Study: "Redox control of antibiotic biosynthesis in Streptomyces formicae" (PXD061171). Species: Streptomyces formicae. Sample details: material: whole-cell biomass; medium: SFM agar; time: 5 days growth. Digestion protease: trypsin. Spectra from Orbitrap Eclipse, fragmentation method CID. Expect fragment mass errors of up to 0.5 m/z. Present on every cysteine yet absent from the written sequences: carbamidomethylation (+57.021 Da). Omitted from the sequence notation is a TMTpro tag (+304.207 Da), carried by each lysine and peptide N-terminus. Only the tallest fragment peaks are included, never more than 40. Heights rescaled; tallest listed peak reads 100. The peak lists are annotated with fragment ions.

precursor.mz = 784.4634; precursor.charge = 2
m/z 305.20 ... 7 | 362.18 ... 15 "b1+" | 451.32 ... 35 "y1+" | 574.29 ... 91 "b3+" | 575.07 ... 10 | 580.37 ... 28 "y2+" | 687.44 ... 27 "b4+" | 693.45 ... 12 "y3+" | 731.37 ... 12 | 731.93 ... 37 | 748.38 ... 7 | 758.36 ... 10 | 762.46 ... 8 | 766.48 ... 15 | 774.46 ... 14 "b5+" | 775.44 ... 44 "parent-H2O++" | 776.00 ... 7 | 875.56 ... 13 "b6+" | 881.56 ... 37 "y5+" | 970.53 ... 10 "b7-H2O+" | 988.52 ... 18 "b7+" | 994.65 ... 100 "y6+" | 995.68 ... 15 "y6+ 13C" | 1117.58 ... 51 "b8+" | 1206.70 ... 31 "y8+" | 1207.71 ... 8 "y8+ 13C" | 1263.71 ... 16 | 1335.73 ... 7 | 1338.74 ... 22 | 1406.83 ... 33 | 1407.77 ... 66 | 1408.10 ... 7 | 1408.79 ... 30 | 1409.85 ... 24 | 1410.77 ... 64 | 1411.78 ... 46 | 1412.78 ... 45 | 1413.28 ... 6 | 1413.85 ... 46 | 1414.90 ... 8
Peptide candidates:
1) GPDLSTIEK (0.99)
Formula: C57[13C]14H120N12[15N]4O22
Calculated monoisotopic mass: 1566.9114 Da
Precursor mass error: +0.5 ppm
Bond coverage: 7 of 8
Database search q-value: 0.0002
Protein's organism: Streptomyces formicae
Stretches of unproven order: P2-D3